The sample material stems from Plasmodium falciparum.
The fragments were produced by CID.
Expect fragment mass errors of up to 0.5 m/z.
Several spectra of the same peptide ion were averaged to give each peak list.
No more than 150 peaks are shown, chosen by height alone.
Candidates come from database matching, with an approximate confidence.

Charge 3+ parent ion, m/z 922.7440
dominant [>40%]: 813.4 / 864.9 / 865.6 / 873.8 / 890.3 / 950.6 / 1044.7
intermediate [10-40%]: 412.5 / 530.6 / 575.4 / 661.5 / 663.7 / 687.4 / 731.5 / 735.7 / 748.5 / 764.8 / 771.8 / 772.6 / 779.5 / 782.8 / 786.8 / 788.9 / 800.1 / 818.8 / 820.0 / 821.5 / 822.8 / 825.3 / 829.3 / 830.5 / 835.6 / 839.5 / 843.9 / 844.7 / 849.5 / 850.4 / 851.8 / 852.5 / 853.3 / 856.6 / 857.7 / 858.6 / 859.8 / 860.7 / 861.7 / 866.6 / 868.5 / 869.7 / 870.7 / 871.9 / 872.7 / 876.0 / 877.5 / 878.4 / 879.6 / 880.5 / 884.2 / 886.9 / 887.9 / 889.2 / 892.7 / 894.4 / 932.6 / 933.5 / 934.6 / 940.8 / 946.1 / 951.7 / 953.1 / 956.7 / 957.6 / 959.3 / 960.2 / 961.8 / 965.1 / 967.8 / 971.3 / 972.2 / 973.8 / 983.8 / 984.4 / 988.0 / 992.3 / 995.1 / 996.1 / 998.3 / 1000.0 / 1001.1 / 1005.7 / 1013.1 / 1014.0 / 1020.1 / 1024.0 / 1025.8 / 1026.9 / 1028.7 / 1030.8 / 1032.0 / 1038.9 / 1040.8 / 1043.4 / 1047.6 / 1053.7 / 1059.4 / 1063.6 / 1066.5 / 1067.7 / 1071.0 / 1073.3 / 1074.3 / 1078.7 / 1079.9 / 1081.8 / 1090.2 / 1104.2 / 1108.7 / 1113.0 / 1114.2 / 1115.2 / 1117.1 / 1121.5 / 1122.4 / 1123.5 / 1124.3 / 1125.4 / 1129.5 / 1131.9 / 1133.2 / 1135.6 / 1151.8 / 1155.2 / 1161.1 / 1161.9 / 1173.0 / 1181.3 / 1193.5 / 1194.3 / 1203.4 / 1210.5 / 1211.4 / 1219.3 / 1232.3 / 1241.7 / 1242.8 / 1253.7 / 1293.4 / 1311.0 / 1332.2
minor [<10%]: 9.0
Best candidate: YIQGIMDIES[+79.9663]DTEQITTSGNQTNK, weak; alternatively YIQGIMDIESDT[+79.9663]EQITTSGNQTNK, very weak
Localization is not certain.
Peak annotations under the best match:
575.4	b5
661.5	y6
731.5	y7-NH3
748.5	y7
821.5	b7
849.5	y8
852.5	b14++ or y15++
890.3	precursor-H3PO4+++
932.6	y9-H2O
933.5	y9-NH3
934.6	b8
950.6	y9
951.7	y9 isotope
959.3	b16++
973.8	y17++
1044.7	b18-H2O++
1053.7	b18++
1063.6	y10 or b9
1090.2	b20-H3PO4++
1203.4	b21++
1253.7	b22++